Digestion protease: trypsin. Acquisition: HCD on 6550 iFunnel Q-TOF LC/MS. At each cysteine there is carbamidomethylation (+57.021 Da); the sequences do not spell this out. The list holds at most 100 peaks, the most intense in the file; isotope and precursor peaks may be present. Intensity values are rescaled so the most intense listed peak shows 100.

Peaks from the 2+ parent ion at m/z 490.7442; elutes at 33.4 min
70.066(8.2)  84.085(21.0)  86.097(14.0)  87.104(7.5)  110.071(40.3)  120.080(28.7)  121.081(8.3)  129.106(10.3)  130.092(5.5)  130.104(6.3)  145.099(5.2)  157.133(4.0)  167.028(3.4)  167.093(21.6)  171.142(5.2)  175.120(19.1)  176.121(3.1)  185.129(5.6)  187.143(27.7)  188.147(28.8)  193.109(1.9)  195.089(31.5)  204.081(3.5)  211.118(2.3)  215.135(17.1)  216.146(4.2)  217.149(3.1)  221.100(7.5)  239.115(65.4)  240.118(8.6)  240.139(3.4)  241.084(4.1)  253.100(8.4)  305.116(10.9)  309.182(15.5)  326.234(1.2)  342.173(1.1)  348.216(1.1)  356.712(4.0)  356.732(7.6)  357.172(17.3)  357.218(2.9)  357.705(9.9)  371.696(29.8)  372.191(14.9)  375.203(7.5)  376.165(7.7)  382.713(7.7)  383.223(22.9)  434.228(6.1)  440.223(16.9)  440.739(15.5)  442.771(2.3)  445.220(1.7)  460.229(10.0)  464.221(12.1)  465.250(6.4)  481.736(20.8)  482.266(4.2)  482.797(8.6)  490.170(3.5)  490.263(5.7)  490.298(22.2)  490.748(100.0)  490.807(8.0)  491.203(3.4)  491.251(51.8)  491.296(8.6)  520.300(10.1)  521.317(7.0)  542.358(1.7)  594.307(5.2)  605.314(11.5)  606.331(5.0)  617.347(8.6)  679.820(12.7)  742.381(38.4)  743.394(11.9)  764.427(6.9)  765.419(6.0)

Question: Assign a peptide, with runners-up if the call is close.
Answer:
1) THHDITTR (confidence 90%)

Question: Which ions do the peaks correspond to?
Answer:
y1+ 175.120
y5+ 605.314
y6+ 742.381
y6++ 371.696
y7++ 440.223
b2+ 239.115
b3+ 376.165
b2-H2O+ 221.100
a2+ 211.118
parent-H2O++ 481.736
parent++ 490.748
Imm-L/I 86.097
Imm-H 110.071
y1+ isotope 176.121
b2+ isotope 240.118
parent++ isotope 491.251

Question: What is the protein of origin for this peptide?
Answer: Oleosin (BOLC7T45893H, A0A3P6E7Z2), residues 7 to 14.

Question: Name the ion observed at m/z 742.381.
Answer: Ion y6+ is the peak at m/z 742.381: the last 6 residues (HDITTR), charge 1+.

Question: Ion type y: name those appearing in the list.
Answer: y1, y5, y6 and y7.